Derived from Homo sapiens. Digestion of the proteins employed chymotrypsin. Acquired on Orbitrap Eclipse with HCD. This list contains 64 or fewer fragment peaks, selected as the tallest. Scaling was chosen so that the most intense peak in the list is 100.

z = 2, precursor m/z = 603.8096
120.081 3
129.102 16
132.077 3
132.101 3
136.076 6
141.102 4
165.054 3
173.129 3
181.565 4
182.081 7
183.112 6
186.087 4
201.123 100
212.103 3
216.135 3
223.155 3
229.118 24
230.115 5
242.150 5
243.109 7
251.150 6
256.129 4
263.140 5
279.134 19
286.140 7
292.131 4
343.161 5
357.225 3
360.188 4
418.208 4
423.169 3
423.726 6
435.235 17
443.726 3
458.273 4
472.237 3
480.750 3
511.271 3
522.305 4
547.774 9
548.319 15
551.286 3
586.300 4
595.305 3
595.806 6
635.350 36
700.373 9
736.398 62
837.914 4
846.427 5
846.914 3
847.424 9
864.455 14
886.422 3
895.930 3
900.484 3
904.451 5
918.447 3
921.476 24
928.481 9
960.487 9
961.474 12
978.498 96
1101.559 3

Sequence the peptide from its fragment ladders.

Precursor m/z 603.8096 at 2+ works out to 1205.605 Da neutral mass.

The y-ion series, read from the C-terminus, with a start of 19.018 (water plus a proton):
y1 182.081: +163.063 = Y
y2 279.134: +97.053 = P
y3 435.235: +156.101 = R
y4 548.319: +113.084 = L/I
y5 635.350: +87.031 = S
y6 736.398: +101.048 = T
y7 864.455: +128.057 = Q
y8 921.476: +57.021 = G
y9 978.498: +57.022 = G
Delta mass, final y ion to intact peptide (MH+): 228.11 = a gap that fits D + L/I, or E + V (order open)

b ladder, read from the N-terminal end, beginning with a proton (1.007):
b2 229.118: +228.111 = a gap that fits D + L/I, or E + V, or M + P (order open)
b3 286.140: +57.022 = G
b4 343.161: +57.021 = G
b? 928.481: +585.320 = a gap that this step does not resolve
How far from the last b ion to MH+ minus water? 260.12 = a gap that fits L/I + M(+15.99), or P + Y (order open)

These singly charged ions give only part of the sequence: {228.111}GGQTSLRPY. Each L may be isoleucine.

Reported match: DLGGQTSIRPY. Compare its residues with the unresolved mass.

228.111: DL, 228.111 by calculation
Peptide mass: 1205.604 Da (calculated).

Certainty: 99%
Ions assigned:
ion	m/z
y1	182.081
y2	279.134
y3	435.235
y4	548.319
y5	635.350
y6	736.398
y7	864.455
y8	921.476
y9	978.498
b2	229.118
b3	286.140
b4	343.161
b9	928.481
y3-NH3	418.208
y6-NH3²⁺	360.188
y7-NH3	847.424
y7-H2O²⁺	423.726
y8-NH3	904.451
y9-H2O	960.487
y9-NH3	961.474
y9-H2O²⁺	480.750
a2	201.123
a9	900.484
internal GQ	186.087
internal QT-H2O	212.103
internal QT	230.115
internal GGQ	243.109
internal SIR	357.225
internal TSIR	458.273
imm. Y	136.076